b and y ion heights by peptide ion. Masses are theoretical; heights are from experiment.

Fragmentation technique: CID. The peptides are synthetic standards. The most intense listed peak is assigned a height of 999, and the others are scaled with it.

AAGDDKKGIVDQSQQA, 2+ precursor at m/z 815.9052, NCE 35
315.130	20	b4
346.172	40	y3
428.730	30	b9 2+
430.157	140	b5
433.204	50	y4
535.777	50	b11 2+
558.252	140	b6
561.263	230	y5
599.807	90	b12 2+
601.330	200	y11 2+
643.323	30	b13 2+
658.844	430	y12 2+
676.290	150	y6
686.347	250	b7
707.352	240	b14 2+
716.357	30	y13 2+
743.368	70	b8
744.868	290	y14 2+
771.381	639	b15 2+
775.358	160	y7
780.387	300	y15 2+
856.452	380	b9
945.464	110	y9
955.521	599	b10
1070.548	999	b11
1073.559	140	y10
1198.606	230	b12
1201.654	210	y11
1285.638	110	b13
1316.680	20	y12
1413.697	130	b14

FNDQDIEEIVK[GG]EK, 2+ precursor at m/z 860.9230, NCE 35
262.119	60	b2
276.155	110	y2
377.146	160	b3
505.204	110	b4
518.293	979	y3
608.825	10	y9 2+
617.362	879	y4
620.231	230	b5
672.854	150	y10 2+
723.349	30	b11 2+
730.446	999	y5
733.315	220	b6
787.870	210	b12 2+
988.531	989	y7
991.400	130	b8
1101.615	400	y8
1104.484	200	b9
1203.553	220	b10
1216.642	420	y9
1344.701	140	y10
1445.691	130	b11
1459.728	130	y11
1574.733	80	b12

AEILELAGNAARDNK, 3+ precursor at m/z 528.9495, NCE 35
201.087	128	b2
261.156	21	y2
314.171	106	b3
394.704	11	y7 2+
423.215	159	y8 2+
427.255	53	b4
458.733	138	y9 2+
515.275	128	y10 2+
556.298	32	b5
579.797	319	y11 2+
636.339	500	y12 2+
662.846	32	b13 2+
669.382	42	b6
692.881	999	y13 2+
740.419	42	b7
757.402	64	y14 2+

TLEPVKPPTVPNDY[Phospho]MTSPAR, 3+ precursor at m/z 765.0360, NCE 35
343.209	30	y3
344.182	90	b3
430.241	30	y4
531.289	30	y5
531.813	20	b10 2+
616.244	539	y10 2+
662.329	30	y6
665.779	40	y11 2+
668.398	20	b6
694.875	10	b13 2+
716.302	80	y12 2+
813.355	180	y14 2+
816.389	20	b14 2+
877.403	30	y15 2+
905.359	20	y7
926.937	20	y16 2+
963.551	20	b9
975.463	999	y17 2+
1020.386	10	y8
1039.984	80	y18 2+
1062.619	150	b10
1231.481	40	y10

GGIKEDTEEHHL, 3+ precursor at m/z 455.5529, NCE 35
132.102	20	y1
203.614	70	y3 2+
228.134	30	b3
268.135	90	y4 2+
269.161	200	y2
300.653	30	b6 2+
332.656	100	y5 2+
351.177	100	b7 2+
356.229	210	b4
383.180	999	y6 2+
406.220	460	y3
415.698	60	b8 2+
440.693	260	y7 2+
480.219	20	b9 2+
485.272	50	b5
505.215	90	y8 2+
535.262	549	y4
548.749	100	b10 2+
569.262	280	y9 2+
600.299	729	b6
617.278	959	b11 2+
625.804	430	y10 2+
654.315	20	y11 2+
664.305	220	y5
701.346	270	b7
765.353	140	y6
830.389	120	b8
959.432	20	b9
1009.422	10	y8
1096.491	20	b10